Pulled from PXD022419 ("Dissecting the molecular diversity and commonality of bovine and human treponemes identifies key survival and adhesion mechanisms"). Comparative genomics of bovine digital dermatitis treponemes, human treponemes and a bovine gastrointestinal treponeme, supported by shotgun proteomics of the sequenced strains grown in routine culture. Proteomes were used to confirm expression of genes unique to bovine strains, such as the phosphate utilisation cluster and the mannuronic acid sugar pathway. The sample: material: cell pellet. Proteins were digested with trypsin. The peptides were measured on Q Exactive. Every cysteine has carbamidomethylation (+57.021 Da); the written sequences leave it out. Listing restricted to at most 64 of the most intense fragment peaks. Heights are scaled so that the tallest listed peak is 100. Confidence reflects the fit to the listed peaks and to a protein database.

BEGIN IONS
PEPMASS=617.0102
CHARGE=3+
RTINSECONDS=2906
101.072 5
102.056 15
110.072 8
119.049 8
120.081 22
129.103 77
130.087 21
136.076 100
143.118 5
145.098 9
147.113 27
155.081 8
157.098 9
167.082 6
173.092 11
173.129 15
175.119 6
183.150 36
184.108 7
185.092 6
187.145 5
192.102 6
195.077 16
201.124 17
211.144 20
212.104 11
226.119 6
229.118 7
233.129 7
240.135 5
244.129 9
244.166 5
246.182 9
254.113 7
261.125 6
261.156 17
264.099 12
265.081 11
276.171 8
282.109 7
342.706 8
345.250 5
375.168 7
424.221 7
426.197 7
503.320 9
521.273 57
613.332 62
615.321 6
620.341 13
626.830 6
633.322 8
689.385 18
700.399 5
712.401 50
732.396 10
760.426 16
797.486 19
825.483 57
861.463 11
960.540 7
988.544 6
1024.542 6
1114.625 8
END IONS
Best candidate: ILRDDVLYTAADGTVVK
P(correct): 99%
Other possibilities: none
Elemental formula: C82H137N21O27
Calculated monoisotopic mass: 1847.9993 Da
Precursor mass error: +5.1 ppm
Cleavages seen: 10 of 16
Precursor neutral mass: 1848.009 Da
Marked peaks:
mz,ion
147.113,y1
246.182,y2
345.250,y3
173.129,y3(2+)
503.320,y5
689.385,y7
760.426,y8
861.463,y9
1024.542,y10
613.332,b5
712.401,b6
825.483,b7
988.544,b8
129.103,y1-H2O
130.087,y1-NH3
797.486,a7
145.098,int(TA-CO)
155.081,int(TA-H2O)
173.092,int(TA)
201.124,int(TV)
226.119,int(TAA-H2O)
244.129,int(TAA)
136.076,Imm-Y